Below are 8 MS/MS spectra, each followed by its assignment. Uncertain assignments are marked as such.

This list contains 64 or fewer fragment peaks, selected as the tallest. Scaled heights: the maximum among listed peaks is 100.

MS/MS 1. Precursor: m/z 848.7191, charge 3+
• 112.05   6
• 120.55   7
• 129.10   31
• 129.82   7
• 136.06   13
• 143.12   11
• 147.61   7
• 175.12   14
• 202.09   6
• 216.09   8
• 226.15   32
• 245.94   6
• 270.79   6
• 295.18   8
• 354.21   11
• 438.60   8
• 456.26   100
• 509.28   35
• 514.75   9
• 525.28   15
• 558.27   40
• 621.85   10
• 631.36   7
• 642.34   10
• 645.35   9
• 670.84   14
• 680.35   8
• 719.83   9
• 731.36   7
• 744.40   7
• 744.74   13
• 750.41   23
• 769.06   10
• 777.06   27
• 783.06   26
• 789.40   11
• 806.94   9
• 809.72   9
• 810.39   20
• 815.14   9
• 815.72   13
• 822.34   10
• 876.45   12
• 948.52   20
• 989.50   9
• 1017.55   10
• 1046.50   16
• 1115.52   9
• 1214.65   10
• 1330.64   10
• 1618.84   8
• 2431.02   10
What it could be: unassigned

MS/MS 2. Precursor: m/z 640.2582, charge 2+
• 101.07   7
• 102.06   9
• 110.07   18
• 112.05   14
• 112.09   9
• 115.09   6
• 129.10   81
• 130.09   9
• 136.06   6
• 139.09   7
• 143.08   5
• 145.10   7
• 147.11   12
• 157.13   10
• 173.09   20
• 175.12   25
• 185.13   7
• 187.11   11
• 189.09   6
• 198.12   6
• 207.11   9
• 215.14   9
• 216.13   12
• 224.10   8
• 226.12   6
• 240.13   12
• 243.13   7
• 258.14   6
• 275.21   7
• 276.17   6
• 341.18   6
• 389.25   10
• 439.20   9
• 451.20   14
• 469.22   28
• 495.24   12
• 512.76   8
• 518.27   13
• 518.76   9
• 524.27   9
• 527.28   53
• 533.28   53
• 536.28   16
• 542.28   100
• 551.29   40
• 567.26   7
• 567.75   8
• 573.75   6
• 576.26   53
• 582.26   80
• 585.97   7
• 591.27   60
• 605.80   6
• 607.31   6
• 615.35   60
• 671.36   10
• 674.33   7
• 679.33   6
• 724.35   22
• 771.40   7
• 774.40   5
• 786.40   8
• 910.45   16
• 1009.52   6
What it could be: unassigned

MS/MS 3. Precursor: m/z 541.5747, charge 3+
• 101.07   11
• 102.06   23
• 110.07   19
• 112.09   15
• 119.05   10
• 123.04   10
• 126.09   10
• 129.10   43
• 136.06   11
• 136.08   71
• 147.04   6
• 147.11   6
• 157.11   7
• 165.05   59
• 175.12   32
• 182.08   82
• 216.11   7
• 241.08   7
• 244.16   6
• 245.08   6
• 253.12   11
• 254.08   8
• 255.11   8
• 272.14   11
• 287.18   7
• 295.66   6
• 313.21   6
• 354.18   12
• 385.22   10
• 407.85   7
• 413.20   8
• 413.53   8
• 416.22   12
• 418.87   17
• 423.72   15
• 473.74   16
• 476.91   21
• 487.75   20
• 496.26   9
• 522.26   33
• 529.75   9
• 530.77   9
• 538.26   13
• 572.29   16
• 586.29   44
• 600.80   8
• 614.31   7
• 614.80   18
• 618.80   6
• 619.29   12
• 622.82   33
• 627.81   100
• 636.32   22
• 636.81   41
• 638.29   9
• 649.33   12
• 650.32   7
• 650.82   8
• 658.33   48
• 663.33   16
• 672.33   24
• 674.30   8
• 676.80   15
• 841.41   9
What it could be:
1) RGGYRQQQS(ph)QTAY: 98%
Error: +1.5 ppm
Share of listed intensity explained: 26%
Order taken from the database: R1-R5, S9-T11
Peak assignments: {"101.07": "imm Q", "112.09": "imm R-NH3", "182.08": "y1", "253.12": "y2", "295.66": "b5 2+", "423.72": "b7 2+", "487.75": "b8 2+", "522.26": "b9-H3PO4 2+", "586.29": "b10-H3PO4 2+", "636.81": "b11-H3PO4 2+", "672.33": "b12-H3PO4 2+"}

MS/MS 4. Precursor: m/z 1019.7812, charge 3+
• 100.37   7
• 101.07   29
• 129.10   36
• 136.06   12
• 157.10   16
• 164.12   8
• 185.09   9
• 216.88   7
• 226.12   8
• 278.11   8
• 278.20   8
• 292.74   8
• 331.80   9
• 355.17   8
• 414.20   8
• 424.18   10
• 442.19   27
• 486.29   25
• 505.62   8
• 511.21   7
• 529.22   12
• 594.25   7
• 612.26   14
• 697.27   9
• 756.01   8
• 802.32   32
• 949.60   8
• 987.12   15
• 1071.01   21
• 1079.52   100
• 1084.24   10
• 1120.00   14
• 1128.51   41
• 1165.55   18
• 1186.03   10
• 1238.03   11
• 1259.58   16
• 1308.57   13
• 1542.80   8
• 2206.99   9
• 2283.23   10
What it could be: unidentified

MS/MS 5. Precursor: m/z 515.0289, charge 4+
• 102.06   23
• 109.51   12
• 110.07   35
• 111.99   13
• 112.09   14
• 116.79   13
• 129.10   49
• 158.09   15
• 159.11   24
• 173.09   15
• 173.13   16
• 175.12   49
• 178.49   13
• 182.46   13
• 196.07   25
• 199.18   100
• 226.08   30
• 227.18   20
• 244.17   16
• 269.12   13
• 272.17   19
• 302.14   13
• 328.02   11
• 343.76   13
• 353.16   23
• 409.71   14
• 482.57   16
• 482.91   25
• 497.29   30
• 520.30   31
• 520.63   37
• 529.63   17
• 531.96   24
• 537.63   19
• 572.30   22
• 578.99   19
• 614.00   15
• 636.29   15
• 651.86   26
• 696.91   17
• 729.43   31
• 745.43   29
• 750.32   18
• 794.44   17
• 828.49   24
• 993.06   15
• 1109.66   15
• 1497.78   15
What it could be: no peptide assigned

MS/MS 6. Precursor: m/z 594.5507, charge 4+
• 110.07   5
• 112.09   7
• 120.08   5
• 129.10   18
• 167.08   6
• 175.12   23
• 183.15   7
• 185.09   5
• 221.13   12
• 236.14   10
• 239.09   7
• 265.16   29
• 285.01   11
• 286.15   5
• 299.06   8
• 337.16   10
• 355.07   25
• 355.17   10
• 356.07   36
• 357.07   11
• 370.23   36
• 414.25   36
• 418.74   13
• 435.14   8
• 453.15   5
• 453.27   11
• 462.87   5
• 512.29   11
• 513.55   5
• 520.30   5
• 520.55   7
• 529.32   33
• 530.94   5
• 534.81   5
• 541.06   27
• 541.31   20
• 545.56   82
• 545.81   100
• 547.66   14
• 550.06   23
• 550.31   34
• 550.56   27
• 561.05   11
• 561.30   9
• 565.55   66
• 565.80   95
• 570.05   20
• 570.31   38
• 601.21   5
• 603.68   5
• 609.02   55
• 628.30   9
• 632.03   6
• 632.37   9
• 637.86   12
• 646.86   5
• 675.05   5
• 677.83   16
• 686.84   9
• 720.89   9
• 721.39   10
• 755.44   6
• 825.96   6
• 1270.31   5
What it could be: unidentified

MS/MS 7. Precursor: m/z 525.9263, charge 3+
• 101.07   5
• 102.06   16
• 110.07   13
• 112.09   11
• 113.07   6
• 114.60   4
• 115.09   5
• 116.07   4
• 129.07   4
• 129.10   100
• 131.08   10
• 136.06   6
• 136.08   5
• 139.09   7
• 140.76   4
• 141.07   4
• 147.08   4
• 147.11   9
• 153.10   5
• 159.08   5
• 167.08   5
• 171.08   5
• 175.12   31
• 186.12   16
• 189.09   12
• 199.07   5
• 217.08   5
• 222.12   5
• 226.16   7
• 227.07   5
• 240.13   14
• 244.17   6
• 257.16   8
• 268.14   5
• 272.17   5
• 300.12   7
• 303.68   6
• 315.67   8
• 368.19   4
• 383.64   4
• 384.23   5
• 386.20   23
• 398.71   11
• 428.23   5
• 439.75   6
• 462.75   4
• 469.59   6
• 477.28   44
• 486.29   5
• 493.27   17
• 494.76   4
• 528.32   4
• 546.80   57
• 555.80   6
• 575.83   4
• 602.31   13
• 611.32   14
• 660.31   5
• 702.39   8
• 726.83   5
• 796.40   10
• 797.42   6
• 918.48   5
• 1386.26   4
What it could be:
1) AGKEPAKPS(ph)PSRDR: 95%
Error: +0.3 ppm
Share of listed intensity explained: 38%
Order taken from the database: A1-G2, P5-S9, P10-D13
Peak assignments: {"101.07": "a2", "102.06": "imm E", "112.09": "imm R-NH3", "129.07": "b2", "175.12": "y1", "240.13": "b3-NH3", "257.16": "b3", "315.67": "y5 2+", "368.19": "b4-H2O", "386.20": "b4", "398.71": "y7-H3PO4 2+", "462.75": "y8-H3PO4 2+", "493.27": "prec-H3PO4 3+", "546.80": "y10-H3PO4 2+", "611.32": "y11-H3PO4 2+", "660.31": "y11 2+", "796.40": "y7-H3PO4", "797.42": "y7-H3PO4 M+1"}

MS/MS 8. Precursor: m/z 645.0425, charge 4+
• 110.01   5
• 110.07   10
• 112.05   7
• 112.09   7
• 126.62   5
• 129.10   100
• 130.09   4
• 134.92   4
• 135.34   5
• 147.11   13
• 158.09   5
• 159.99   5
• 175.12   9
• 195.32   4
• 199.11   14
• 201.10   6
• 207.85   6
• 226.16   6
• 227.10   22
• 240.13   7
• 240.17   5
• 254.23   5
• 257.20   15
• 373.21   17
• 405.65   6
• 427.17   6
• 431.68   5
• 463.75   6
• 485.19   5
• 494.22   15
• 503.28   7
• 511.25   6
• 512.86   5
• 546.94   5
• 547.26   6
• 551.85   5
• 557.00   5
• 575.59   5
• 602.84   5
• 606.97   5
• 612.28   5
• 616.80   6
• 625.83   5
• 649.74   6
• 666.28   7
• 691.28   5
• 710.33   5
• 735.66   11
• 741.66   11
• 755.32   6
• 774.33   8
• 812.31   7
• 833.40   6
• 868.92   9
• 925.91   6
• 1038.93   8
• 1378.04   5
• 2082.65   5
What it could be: no confident match

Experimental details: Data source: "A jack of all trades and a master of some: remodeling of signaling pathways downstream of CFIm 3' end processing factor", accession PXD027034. Species sampled: Homo sapiens. Run on Q Exactive HF.